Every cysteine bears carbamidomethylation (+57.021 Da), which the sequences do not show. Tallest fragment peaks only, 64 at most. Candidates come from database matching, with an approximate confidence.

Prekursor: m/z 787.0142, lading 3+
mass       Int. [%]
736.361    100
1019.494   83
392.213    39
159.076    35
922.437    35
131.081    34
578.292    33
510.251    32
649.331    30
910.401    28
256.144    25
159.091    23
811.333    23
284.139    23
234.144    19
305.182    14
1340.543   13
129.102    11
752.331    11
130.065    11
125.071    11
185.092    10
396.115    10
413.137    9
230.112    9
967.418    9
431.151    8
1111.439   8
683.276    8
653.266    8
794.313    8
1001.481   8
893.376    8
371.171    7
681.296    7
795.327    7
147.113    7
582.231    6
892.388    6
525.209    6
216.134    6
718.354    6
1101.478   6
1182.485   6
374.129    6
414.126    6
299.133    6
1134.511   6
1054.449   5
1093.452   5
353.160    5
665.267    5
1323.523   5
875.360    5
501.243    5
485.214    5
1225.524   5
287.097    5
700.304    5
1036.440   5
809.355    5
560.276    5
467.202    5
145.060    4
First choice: SAASNN(+0.98)HQVGSGNDPWSAWSASK
Certainty: tentative, 55%
Other candidates: SAASN(+0.98)NHQVGSGNDPWSAWSASK (tentative, 40%)
Same sequence; the site is what is uncertain.
Protein match: Sorting nexin-9 (SNX9, Q9Y5X1)
Protein positions: 93-115
Fragment assignments, assuming the first: 736.36 is y7, 1019.49 is y9, 392.21 is y4, 159.08 is b2, 922.44 is y8, 131.08 is a2, 578.29 is y5, 510.25 is y9^2+, 649.33 is y6, 910.40 is b9, 256.14 is int. PW-28, 159.09 is imm(W), 811.33 is b8, 284.14 is int. PW, 234.14 is y2, 305.18 is y3, 1340.54 is b14, 129.10 is y1-18, 230.11 is b3, 967.42 is b10, 683.28 is b7, 1001.48 is y9-18, 893.38 is b9-17, 371.17 is int. PWS, 147.11 is y1, 892.39 is b9-18, 216.13 is y2-18, 718.35 is y7-18, 374.13 is int. SGND, 299.13 is b4-18, 1134.51 is y10, 1054.45 is b11, 353.16 is int. PWS-18, 665.27 is b7-18, 1323.52 is b14-17, 501.24 is y9-18^2+, 1225.52 is b13, 287.10 is int. GND, 1036.44 is b11-18, 560.28 is y5-18, 145.06 is int. GS

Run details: Origin (species): Homo sapiens. Fragmentation method: HCD.